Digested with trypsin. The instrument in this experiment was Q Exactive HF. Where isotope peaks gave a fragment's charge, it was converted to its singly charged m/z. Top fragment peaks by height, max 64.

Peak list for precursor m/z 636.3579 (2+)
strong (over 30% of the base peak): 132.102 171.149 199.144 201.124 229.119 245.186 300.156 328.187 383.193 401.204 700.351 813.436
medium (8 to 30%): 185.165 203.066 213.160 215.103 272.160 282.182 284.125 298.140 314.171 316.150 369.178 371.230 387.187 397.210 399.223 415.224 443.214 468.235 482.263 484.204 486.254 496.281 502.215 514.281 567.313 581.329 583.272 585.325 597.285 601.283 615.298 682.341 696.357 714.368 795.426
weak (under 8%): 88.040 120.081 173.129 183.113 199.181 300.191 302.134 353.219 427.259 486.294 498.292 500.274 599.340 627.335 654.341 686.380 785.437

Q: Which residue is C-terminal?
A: Leucine or isoleucine [L/I].

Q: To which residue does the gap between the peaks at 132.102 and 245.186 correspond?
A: A residue mass of 113.084, that of leucine or isoleucine (L/I), matches the observed gap of 113.084.

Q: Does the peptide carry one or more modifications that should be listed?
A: No.

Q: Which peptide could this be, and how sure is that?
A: VVDSIADLVDLI (confident)

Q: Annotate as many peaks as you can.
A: immonium D = 88.040; y1 = 132.102; a2 = 171.149; internal SI-CO = 173.129; internal SI-H2O = 183.113; internal LV-CO = 185.165; b2 = 199.144; internal SI = 201.124; internal DS = 203.066; internal LV = 213.160; internal VD = 215.103; internal DL = 229.119; y2 = 245.186; internal SIA = 272.160; internal VDS-H2O = 284.125; internal DSI-H2O = 298.140; internal IAD = 300.156; internal VDS = 302.134; b3 = 314.171; internal DSI = 316.150; internal DLV = 328.187; b4-H2O = 383.193; internal DSIA = 387.187; internal ADLV = 399.223; b4 = 401.204; internal DLVD = 443.214; b5-H2O = 496.281; b6-H2O = 567.313; b6 = 585.325; b7-H2O = 682.341; b7 = 700.351; a8 = 785.437; b8-H2O = 795.426; b8 = 813.436

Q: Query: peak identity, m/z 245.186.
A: Peak at m/z 245.186, assigned y2: the last 2 residues (LI), charge 1+.

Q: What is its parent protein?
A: Ribonucleotide monophosphatase NagD (nagD, A0ABY3ZAY2), residues 248 to 259.

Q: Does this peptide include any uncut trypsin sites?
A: None.

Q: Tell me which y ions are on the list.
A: y1 and y2.